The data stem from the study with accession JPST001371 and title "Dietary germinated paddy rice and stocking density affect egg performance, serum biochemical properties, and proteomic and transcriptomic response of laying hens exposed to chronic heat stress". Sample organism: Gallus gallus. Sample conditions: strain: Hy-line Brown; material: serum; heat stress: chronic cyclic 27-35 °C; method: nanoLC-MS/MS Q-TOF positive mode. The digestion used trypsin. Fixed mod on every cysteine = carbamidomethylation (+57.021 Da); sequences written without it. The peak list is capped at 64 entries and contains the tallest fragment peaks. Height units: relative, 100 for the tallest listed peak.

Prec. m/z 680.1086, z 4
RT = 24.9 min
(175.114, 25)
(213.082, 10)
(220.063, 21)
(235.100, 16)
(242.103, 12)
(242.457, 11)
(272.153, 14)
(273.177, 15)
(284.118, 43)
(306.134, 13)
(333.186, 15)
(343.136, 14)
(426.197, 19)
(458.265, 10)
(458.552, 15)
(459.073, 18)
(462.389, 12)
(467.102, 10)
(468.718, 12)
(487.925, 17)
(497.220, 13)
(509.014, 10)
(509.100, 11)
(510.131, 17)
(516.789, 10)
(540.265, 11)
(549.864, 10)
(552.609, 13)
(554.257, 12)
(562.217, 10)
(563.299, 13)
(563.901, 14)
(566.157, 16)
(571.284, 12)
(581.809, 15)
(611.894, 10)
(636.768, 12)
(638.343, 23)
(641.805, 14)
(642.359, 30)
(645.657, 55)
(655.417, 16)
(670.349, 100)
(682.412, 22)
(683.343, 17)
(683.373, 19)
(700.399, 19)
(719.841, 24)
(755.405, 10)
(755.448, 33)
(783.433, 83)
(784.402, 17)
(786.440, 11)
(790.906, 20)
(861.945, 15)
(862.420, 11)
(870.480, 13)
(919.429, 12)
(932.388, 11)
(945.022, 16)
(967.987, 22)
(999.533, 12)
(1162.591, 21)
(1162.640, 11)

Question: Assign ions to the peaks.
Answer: 175.114 y1 +R, 458.265 y4 +VSP, 700.399 y6 +NK, 870.480 y8 +AV, 999.533 y9 +E, 1162.591 y10 +Y, 581.809 y10++, 638.343 y11++ +I, 755.405 y13++ +AY, 790.906 y14++ +A, 861.945 y16++ +AA, 919.429 y17++ +D, 967.987 y18++ +P, 645.657 y18+++, 683.343 y19+++ +I, 571.284 b4, 670.349 b5 +V, 783.433 b6 +I, 683.373 y6-NH3, 554.257 b4-NH3, 642.359 a5, 755.448 a6, 213.082 int. PD, 235.100 int. AY, 284.118 int. PDA, 306.134 int. AAY, 497.220 int. PDAAAA

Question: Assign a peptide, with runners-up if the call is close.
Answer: RDWLVIPDAAAAYIYEAVNKVSPR
ID confidence: very strong, 99%